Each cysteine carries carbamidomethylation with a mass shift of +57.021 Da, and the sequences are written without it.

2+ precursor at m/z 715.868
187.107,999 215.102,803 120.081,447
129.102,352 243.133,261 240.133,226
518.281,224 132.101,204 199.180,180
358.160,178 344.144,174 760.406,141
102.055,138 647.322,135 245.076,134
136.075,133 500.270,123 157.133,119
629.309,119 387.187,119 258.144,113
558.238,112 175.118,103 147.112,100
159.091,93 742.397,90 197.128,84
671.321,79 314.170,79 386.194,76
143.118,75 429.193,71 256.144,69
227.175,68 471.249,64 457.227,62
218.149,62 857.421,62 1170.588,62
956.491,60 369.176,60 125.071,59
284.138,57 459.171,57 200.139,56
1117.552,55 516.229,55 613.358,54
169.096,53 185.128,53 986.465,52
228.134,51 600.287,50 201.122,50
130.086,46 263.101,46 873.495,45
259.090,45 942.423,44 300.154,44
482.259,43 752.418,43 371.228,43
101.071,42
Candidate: DVVDEILEKEEL, 0.50; alternatively DVVDELLEKEEL, 0.50
Leucine and isoleucine cannot be told apart here.
Neutral mass: 1429.721 Da
Fragment matches for the leading candidate: imm E (102.055), y1 (132.101), a2 (187.107), int IL-CO (199.180), b2 (215.102), int IL (227.175), int EK-H2O (240.133), y2-H2O (243.133), int DE (245.076), int EK (258.144), int EE (259.090), b3 (314.170), int VDE (344.144), int DEI (358.160), int EKE-H2O (369.176), int LEK (371.228), int EKE (387.187), b4 (429.193), int VDEI (457.227), y4-H2O (500.270), int EKEE (516.229), y4 (518.281), b5 (558.238), y5-H2O (629.309), y5 (647.322), b6 (671.321), y6-H2O (742.397), y6 (760.406), y7 (873.495), y9 (1117.552), b10 (1170.588)

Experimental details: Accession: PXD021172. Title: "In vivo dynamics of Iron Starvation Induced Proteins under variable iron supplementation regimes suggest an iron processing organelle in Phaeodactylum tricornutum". Taxonomy: Phaeodactylum tricornutum. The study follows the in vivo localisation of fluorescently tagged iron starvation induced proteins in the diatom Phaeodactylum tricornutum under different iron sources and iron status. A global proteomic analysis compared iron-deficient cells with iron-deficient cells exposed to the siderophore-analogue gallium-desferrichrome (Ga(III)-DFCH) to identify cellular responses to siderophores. Protease: trypsin. MS instrument: Q Exactive Plus.